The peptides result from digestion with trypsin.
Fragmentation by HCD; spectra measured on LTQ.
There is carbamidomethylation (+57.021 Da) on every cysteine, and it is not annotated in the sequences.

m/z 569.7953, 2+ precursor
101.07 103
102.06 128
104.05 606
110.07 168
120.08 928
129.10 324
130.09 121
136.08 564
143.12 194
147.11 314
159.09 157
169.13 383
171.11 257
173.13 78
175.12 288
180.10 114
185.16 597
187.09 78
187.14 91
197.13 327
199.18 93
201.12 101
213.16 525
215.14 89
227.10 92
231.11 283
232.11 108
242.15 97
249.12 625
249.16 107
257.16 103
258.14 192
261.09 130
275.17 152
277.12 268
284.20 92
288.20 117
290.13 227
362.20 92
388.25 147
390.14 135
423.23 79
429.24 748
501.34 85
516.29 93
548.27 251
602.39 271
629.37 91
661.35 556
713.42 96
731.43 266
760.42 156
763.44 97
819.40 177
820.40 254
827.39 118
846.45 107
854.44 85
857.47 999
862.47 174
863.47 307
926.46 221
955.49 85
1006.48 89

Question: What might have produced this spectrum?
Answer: {"EFMETLLQK": "99%"}

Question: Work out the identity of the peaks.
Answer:
- imm F, 120.08
- a(2), 249.12
- imm M, 104.05
- y(1)-H2O, 129.10
- y(1), 147.11
- y(5), 602.39
- b(2), 277.12
- y(6), 731.43
- y(2)-NH3, 258.14
- y(7), 862.47
- y(2), 275.17
- y(3), 388.25
- b(3)-H2O, 390.14
- a(1), 102.06
- y(1)-NH3, 130.09
- y(2)-H2O, 257.16
- imm Q, 101.07
- y(6)-H2O, 713.42
- y(4), 501.34
- y(7)-NH3++, 423.23

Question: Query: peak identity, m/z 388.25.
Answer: For m/z 388.25, the assignment is y(3): the last 3 residues (LQK), charge 1+.

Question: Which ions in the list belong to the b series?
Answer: b2.